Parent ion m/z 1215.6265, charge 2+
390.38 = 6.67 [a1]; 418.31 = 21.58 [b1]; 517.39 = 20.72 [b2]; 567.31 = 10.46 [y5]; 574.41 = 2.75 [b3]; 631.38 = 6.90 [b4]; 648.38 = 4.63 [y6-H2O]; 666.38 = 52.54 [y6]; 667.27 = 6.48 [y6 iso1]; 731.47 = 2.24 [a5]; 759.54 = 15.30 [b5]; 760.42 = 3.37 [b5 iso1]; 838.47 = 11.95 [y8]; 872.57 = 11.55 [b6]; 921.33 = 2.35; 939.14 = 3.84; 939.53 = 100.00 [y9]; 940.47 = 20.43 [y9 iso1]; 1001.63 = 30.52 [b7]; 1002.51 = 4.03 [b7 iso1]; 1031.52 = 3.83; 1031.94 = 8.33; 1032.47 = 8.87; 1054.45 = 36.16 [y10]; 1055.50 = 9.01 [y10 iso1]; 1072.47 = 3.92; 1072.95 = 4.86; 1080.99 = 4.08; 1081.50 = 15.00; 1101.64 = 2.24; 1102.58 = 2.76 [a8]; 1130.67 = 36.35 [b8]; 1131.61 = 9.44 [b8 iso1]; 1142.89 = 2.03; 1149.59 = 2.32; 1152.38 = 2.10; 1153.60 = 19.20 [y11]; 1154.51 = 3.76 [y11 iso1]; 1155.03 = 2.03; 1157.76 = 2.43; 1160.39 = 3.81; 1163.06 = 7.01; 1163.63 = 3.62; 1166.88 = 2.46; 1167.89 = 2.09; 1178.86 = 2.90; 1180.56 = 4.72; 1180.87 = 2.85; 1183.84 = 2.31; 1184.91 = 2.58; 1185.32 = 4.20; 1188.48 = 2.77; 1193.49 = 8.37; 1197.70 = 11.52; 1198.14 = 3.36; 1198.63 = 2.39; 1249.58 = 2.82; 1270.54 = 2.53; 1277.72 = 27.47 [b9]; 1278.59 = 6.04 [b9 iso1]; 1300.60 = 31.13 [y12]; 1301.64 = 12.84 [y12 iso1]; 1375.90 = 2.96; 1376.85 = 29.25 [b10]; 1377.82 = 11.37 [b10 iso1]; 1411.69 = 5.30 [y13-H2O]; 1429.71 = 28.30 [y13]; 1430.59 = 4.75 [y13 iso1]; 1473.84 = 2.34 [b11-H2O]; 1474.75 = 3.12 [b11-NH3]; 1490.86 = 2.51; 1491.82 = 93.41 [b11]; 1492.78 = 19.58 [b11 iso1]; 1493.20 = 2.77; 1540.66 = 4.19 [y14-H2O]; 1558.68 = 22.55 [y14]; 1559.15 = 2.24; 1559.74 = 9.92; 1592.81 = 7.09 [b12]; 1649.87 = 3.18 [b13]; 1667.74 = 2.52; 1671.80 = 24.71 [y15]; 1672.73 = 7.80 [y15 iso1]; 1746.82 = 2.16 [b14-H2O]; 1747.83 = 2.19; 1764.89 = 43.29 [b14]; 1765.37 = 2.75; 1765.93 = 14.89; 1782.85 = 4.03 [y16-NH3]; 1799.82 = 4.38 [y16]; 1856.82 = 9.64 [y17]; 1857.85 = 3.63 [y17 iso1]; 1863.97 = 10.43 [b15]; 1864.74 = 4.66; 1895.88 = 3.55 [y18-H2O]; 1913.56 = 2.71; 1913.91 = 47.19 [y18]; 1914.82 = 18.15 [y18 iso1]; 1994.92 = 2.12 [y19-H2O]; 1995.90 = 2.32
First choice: [TMTpro]-IVGGQLEEFVDTGDVSFSAR
Match confidence: 0.99
Mods: a TMTpro tag on the N-terminus; Formula: C101[13C]7H169N25[15N]2O36; Precursor mass error: -0.6 ppm; Cleavages seen: 15 of 19; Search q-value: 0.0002; Source protein: ABC transporter ATP-binding protein (KY5_1710c, A0A291Q5C0); Organism: Streptomyces formicae; Order taken from the database: S16-R20

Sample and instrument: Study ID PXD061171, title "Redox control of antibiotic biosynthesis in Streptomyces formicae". The sample comes from Streptomyces formicae. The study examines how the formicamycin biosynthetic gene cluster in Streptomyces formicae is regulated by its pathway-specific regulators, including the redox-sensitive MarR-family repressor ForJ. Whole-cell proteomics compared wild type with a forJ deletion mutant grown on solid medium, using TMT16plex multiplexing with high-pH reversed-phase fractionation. Conditions of this sample: material: whole-cell biomass; medium: SFM agar; time: 5 days growth. The protein sample was treated with trypsin for digestion. These are CID spectra acquired on Orbitrap Eclipse. The fragment scans are low resolution (about ±0.5 m/z).